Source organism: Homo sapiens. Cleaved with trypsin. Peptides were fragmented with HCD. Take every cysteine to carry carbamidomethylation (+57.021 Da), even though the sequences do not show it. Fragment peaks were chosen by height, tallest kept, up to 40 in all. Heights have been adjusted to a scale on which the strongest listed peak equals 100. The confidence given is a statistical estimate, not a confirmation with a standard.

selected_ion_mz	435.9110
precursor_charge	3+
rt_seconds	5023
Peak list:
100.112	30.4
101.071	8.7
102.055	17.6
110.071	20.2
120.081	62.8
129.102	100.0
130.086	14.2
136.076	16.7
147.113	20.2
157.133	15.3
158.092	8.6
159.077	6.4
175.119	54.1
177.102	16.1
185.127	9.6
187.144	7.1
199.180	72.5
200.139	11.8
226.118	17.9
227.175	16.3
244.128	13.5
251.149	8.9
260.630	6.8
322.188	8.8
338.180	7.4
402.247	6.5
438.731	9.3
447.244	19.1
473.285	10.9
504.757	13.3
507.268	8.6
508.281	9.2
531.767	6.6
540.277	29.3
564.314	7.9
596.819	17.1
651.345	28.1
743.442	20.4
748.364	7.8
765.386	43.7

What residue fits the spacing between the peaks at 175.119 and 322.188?
The peaks are 147.069 apart, matching phenylalanine (F) with residue mass 147.068.

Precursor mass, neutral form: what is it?
1304.711 Da, i.e. (m/z − 1.00728) × 3.

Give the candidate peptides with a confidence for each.
LLADKNSELFR, 0.99

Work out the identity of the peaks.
{"a(2)": 199.180, "imm F": 120.081, "y(1)": 175.119, "y(6)": 765.386, "y(9) 2+": 540.277, "y(5)": 651.345, "y(7) 2+": 447.244, "imm E": 102.055, "y(10) 2+": 596.819, "b(2)": 227.175, "int. LA-CO": 157.133, "int. DK": 244.128, "y(8) 2+": 504.757, "int. LA": 185.127, "y(7)-NH3 2+": 438.731, "y(2)": 322.188, "y(1)-NH3": 158.092, "y(4)": 564.314, "y(6)-NH3": 748.364, "y(9)-NH3 2+": 531.767}